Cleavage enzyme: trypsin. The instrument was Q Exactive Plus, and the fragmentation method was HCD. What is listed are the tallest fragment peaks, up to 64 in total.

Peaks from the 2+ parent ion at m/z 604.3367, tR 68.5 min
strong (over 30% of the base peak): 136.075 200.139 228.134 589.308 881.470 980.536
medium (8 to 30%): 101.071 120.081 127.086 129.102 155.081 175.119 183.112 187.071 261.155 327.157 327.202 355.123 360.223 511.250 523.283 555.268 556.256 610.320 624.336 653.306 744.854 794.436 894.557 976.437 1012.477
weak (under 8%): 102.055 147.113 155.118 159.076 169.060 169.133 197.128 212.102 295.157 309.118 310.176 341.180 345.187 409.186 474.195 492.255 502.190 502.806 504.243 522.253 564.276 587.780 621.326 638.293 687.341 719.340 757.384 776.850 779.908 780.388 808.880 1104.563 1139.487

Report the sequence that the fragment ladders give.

The neutral mass calculated from the precursor m/z 604.3367 and charge 2+ is 1206.659 Da.

y series, read from the C-terminus, starting from water plus a proton (19.018):
y1 147.113: +128.095 = K
y2 261.155: +114.042 = N
y3 360.223: +99.068 = V
y4 523.283: +163.060 = Y
y5 624.336: +101.053 = T
y7 794.436: +170.100 = a gap that may be A + V, or G + L/I (this step gives no order)
y8 881.470: +87.034 = S
y9 980.536: +99.066 = V
From the final y ion to the whole peptide (MH+): 227.13 = a gap that may be A + R, or L/I + N, or Q + V (this step gives no order)

With a proton (1.007) as the starting point, the b ladder from the N-terminus reads:
b2 228.134: +227.127 = a gap that may be A + R, or L/I + N, or Q + V (this step gives no order)
b3 327.202: +99.068 = V

Reading, N- to C-terminus: (227.127 Da)VS(170.100 Da)TYVNK (unresolved stretches are given as masses).

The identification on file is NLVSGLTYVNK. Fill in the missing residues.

227.127 Da is NL, whose residues add up to 227.127.
170.100 Da is GL, whose residues add up to 170.106.
Peptide mass: 1206.661 Da (calculated).

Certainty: high
Peaks accounted for: 129.10 is y(1)-H2O; 136.08 is immonium Y; 147.11 is y(1); 200.14 is a(2); 228.13 is b(2); 261.16 is y(2); 310.18 is b(3)-NH3; 327.20 is b(3); 360.22 is y(3); 523.28 is y(4); 624.34 is y(5); 794.44 is y(7); 881.47 is y(8); 980.54 is y(9)